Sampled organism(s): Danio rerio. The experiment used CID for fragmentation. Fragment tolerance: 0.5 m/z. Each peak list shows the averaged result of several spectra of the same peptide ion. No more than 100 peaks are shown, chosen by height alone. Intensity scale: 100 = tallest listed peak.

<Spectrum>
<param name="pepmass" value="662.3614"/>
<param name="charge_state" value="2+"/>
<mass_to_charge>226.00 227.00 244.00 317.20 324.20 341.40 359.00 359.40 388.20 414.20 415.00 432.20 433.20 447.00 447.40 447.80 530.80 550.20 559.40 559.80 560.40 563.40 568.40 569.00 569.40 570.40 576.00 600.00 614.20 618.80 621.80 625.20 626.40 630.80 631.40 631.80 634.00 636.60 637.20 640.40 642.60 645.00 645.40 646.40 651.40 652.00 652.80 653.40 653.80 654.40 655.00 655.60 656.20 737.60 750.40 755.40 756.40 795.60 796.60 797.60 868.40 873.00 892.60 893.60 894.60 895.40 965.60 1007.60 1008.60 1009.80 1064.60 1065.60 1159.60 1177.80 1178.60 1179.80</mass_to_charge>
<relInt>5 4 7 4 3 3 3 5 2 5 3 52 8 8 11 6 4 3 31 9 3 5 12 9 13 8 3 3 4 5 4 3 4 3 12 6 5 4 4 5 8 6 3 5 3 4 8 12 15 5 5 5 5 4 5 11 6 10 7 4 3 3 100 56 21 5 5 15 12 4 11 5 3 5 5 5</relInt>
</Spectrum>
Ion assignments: 359.40 [y3 +VLK], 569.40 [y5 +PI], 795.60 [y7 +PE], 892.60 [y8 +P], 447.00 [y8^2], 1007.60 [y9 +D], 568.40 [y10^2 +Q], 317.20 [b3 +TSQ], 432.20 [b4 +D], 626.40 [b6 +PP], 755.40 [b7 +E], 965.60 [b9 +PI], 1064.60 [b10 +V], 559.40 [y10-H2O^2], 414.20 [b4-H2O], 1159.60 [b11-H2O], 653.40 [prec-H2O^2], 433.20 [b4 M+1], 756.40 [b7 M+1], 893.60 [y8 M+1], 1008.60 [y9 M+1], 1065.60 [b10 M+1]
Proposed peptide: TSQDPPEPIVLK - almost certain
PTMs: none
Share of listed intensity explained: 57%